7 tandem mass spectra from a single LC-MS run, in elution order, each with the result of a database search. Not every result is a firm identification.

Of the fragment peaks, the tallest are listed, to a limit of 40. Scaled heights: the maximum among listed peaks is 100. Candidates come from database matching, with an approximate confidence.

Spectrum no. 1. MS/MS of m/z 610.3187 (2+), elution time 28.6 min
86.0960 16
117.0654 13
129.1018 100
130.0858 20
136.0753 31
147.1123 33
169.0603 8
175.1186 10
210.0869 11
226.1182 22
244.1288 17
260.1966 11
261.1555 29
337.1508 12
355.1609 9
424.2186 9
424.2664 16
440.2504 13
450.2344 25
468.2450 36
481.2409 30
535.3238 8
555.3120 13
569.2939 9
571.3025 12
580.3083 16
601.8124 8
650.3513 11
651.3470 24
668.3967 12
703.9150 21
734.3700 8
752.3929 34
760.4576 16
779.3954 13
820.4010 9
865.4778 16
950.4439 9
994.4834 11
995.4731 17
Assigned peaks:
| m/z | ion |
|---|---|
| 86.10 | immonium L/I |
| 129.10 | y1-18 |
| 130.09 | y1-17 |
| 136.08 | immonium Y |
| 147.11 | y1 |
| 244.13 | y2-17 |
| 261.16 | y2 |
| 337.15 | b3-18 |
| 355.16 | b3 |
| 424.22 | y3 |
| 440.25 | a4 |
| 450.23 | b4-18 |
| 468.25 | b4 |
| 481.24 | y4 |
| 569.29 | b5 |
| 580.31 | y5 |
| 651.35 | y6 |
| 752.39 | y7 |
| 779.40 | b8-17 |
| 865.48 | y8 |
Leading candidate: (-18.01)-EDKLTAVGYNK (75%); else none of these (25%)

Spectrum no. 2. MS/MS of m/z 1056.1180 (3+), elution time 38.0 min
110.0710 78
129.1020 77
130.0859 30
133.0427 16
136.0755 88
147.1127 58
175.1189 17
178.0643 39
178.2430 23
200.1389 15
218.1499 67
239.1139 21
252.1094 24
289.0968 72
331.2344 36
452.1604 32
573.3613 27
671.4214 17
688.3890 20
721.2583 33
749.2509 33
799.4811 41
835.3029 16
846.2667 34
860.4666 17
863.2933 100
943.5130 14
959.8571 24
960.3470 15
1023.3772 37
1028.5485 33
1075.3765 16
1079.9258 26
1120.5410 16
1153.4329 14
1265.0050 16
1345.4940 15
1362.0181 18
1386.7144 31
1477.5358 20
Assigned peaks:
| m/z | ion |
|---|---|
| 110.07 | immonium H |
| 129.10 | y1-18 |
| 130.09 | y1-17 |
| 133.04 | a1 |
| 136.08 | immonium Y |
| 147.11 | y1 |
| 200.14 | y2-18 |
| 218.15 | y2 |
| 239.11 | internal-TH |
| 252.11 | internal-HN |
| 289.10 | b2 |
| 331.23 | y3 |
| 452.16 | b3 |
| 573.36 | y5 |
| 688.39 | y6 |
| 721.26 | a5 |
| 749.25 | b5 |
| 835.30 | a6 |
| 846.27 | b6-17 |
| 860.47 | y8 |
| 863.29 | b6 |
| 943.51 | y9-64 |
| 960.35 | b7 |
| 1023.38 | b16^2 |
| 1075.38 | b8 |
| 1079.93 | b17^2 |
| 1153.43 | b18^2 |
| 1386.71 | y13-64 |
| 1477.54 | b11 |
Leading candidate: C(+57.02)QYC(+57.02)HNPDTWDTHSDQLM(+15.99)TADELLAK as its M+1 isotope (99%)
Modifications: carbamidomethylation on C1, carbamidomethylation on C4 and oxidation on M18

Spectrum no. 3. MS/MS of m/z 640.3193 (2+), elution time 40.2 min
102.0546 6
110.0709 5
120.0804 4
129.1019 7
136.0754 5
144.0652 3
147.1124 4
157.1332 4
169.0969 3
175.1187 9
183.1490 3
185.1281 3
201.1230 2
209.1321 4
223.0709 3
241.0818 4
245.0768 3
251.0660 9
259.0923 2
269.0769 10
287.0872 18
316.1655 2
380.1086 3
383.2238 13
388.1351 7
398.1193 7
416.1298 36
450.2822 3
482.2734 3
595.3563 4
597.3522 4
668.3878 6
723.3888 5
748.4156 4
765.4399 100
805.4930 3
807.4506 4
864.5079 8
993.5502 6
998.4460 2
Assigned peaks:
| m/z | ion |
|---|---|
| 102.05 | immonium E |
| 120.08 | immonium F |
| 144.07 | a1 |
| 169.10 | internal-PA |
| 175.12 | y1 |
| 245.08 | internal-DE |
| 259.09 | a2 |
| 269.08 | b2-18 |
| 287.09 | b2 |
| 316.17 | internal-PAF |
| 383.22 | y6^2 |
| 388.14 | a3 |
| 398.12 | b3-18 |
| 416.13 | b3 |
| 450.28 | y3 |
| 597.35 | y4 |
| 668.39 | y5 |
| 748.42 | y6-17 |
| 765.44 | y6 |
| 864.51 | y7 |
| 993.55 | y8 |
Leading candidate: (+42.01)-EDEVPAFFKR (85%); else none of these (15%)
Modifications: acetylation on the N-terminus

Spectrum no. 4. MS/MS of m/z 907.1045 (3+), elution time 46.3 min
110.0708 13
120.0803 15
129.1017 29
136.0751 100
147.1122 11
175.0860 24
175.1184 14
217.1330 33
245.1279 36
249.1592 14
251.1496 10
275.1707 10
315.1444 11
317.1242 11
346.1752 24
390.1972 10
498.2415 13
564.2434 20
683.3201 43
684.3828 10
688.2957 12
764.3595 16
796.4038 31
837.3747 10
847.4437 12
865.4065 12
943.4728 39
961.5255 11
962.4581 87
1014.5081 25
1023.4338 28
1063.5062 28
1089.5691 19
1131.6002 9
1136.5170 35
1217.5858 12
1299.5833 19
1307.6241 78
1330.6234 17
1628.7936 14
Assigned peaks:
| m/z | ion |
|---|---|
| 120.08 | immonium F |
| 129.10 | y1-18 |
| 136.08 | immonium Y |
| 147.11 | y1 |
| 217.13 | internal-PF-28 |
| 245.13 | internal-PF |
| 275.17 | y3 |
| 346.18 | y6^2 |
| 390.20 | y4 |
| 688.30 | internal-PSSIM(+57.02)D |
| 837.37 | b8 |
| 865.41 | y8 |
| 962.46 | y9 |
| 1023.43 | b10 |
| 1063.51 | y10 |
| 1136.52 | b11 |
| 1299.58 | b12 |
| 1307.62 | y12 |
Leading candidate: ASDGKTNYEGLYIPFTPSSIM(+57.02)DGAK (70%); else none of these (30%)

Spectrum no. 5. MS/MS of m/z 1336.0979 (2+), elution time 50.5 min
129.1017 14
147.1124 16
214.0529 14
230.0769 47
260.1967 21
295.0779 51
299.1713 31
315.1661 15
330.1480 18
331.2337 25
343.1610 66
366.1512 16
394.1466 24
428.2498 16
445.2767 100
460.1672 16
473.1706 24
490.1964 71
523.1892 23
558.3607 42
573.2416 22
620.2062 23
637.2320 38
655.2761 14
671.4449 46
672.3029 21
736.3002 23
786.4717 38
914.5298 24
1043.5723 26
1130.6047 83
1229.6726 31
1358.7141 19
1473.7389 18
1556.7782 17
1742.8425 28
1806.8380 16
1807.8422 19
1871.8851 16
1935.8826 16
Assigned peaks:
| m/z | ion |
|---|---|
| 129.10 | y1-18 |
| 147.11 | y1 |
| 230.08 | b2 |
| 260.20 | y2 |
| 295.08 | internal-MM(+31.99) |
| 299.17 | internal-INA |
| 315.17 | a3 |
| 331.23 | y3 |
| 343.16 | b3 |
| 394.15 | internal-MM(+31.99)V |
| 428.25 | y4-17 |
| 445.28 | y4 |
| 460.17 | internal-SEQD |
| 523.19 | internal-MM(+31.99)VE |
| 558.36 | y5 |
| 620.21 | b5-17 |
| 637.23 | b5 |
| 671.44 | y6 |
| 736.30 | b6 |
| 786.47 | y7 |
| 914.53 | y8 |
| 1043.57 | y9 |
| 1130.60 | y10 |
| 1229.67 | y11 |
| 1358.71 | y12 |
| 1473.74 | y13 |
| 1556.78 | y14-64 |
| 1742.84 | y16-64 |
| 1806.84 | y16 |
| 1807.84 | y16 isotope |
| 1871.89 | y17-64 |
| 1935.88 | y17 |
Leading candidate: DNIMM(+31.99)VEGEM(+15.99)DEVSEQDLINALK (65%); else DNIM(+31.99)MVEGEM(+15.99)DEVSEQDLINALK (25%)
Positional isomers that this scan does not fully resolve.
Protein: Polyribonucleotide nucleotidyltransferase (pnp, A0A2G9IGZ6) | Organism: Prevotella intermedia

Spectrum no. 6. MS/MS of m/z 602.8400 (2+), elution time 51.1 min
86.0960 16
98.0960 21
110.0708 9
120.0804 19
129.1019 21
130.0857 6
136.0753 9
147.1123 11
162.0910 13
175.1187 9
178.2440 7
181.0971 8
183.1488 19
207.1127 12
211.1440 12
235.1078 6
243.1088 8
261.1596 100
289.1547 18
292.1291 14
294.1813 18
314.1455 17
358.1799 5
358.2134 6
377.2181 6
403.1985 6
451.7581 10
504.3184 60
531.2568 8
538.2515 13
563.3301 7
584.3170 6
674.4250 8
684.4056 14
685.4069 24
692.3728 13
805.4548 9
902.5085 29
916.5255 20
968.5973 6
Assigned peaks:
| m/z | ion |
|---|---|
| 86.10 | immonium L/I |
| 120.08 | immonium F |
| 129.10 | y1-18 |
| 130.09 | y1-17 |
| 136.08 | immonium Y |
| 147.11 | y1 |
| 162.09 | a1 |
| 183.15 | internal-PL-28 |
| 211.14 | internal-PL |
| 243.11 | internal-NQ |
| 261.16 | a2 |
| 289.15 | b2 |
| 294.18 | y2 |
| 314.15 | internal-NQA |
| 358.21 | internal-PLF |
| 403.20 | b3 |
| 504.32 | y4 |
| 531.26 | b4 |
| 674.43 | y6 |
| 916.53 | y8 |
Leading candidate: (+26.02)-YVNQAVPLFK (85%); else none of these (15%)
Modifications: an acetaldehyde adduct on the N-terminus | Protein: Succinate--CoA ligase [ADP-forming] subunit beta (sucC, A0A1P8JJ18) | Organism: Prevotella intermedia

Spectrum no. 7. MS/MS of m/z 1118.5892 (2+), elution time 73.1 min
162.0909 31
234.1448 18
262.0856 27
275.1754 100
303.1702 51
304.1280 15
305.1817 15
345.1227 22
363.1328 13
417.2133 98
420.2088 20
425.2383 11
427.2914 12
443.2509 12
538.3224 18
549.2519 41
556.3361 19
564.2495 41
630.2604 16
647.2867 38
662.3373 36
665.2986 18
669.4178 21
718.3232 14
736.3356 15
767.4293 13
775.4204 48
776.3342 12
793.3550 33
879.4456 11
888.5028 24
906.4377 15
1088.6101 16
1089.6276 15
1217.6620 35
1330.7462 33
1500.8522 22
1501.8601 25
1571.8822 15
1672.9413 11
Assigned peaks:
| m/z | ion |
|---|---|
| 234.14 | y2 |
| 262.09 | internal-NM(+15.99) |
| 275.18 | a2 |
| 303.17 | b2 |
| 305.18 | y3 |
| 345.12 | internal-NM(+15.99)T-18 |
| 363.13 | internal-NM(+15.99)T |
| 417.21 | b3 |
| 420.21 | y4 |
| 427.29 | internal-SLLL |
| 443.25 | internal-IIES |
| 549.25 | y5 |
| 564.25 | b4 |
| 647.29 | b5-18 |
| 662.34 | y6 |
| 665.30 | b5 |
| 718.32 | b6-18 |
| 736.34 | b6 |
| 775.42 | y7 |
| 776.33 | b7-17 |
| 793.36 | b7 |
| 888.50 | y8 |
| 906.44 | b8 |
| 1088.61 | y10 |
| 1217.66 | y11 |
| 1330.75 | y12 |
| 1500.85 | y14 |
| 1501.86 | y14 isotope |
| 1571.88 | y15 |
| 1672.94 | y16 |
Leading candidate: (+26.02)-LYNM(+15.99)TAGIIESLLLIEDASK (45%); else (+26.02)-LYNM(+15.99)TAGIIESLLLLEDASK (45%)
I/L variants: identical fragment masses.

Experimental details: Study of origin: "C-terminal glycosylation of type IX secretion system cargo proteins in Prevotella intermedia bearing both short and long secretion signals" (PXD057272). The sample was prepared from Prevotella intermedia ATCC 25611 = DSM 20706. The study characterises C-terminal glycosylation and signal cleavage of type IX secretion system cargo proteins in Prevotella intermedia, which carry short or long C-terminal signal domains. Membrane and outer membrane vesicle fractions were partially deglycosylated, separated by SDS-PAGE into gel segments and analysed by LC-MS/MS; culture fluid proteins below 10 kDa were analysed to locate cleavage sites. Sample conditions: strain: ATCC 25611; medium: brain-heart infusion and tryptic soy broth with hemin, vitamin K and cysteine; time: 24 h growth. Peptides were produced with trypsin as the protease. Instrument = Orbitrap Fusion Lumos.